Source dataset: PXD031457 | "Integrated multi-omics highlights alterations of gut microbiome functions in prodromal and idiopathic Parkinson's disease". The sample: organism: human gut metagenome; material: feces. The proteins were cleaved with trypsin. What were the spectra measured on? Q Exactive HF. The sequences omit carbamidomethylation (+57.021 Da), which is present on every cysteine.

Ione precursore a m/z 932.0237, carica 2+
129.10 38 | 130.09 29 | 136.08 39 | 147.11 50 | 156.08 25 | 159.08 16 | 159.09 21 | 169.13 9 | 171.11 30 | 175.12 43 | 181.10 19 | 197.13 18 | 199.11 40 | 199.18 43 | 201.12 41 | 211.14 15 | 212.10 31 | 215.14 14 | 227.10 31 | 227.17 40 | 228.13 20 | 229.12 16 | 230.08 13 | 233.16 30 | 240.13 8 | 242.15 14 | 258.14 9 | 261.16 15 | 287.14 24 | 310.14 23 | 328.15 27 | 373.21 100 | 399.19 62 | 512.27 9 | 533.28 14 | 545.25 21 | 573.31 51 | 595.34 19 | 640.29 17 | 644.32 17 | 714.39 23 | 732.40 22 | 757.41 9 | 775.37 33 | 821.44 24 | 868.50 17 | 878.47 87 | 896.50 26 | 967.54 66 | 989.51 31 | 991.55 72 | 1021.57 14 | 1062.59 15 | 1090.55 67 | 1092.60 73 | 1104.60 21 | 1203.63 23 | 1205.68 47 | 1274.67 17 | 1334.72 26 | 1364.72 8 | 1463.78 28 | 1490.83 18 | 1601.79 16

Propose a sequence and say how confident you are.
LLASNFLHPILVGDPEK, almost certain

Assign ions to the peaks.
* 129.10 = y1-H2O+
* 130.09 = y1-NH3+
* 147.11 = y1+
* 199.18 = a2+
* 227.17 = b2+
* 258.14 = y2-H2O+
* 373.21 = y3+
* 545.25 = y5+
* 644.32 = y6+
* 757.41 = y7+
* 868.50 = a8+
* 878.47 = b8-H2O+
* 896.50 = b8+
* 967.54 = y9+
* 1104.60 = y10+
* 1490.83 = b14+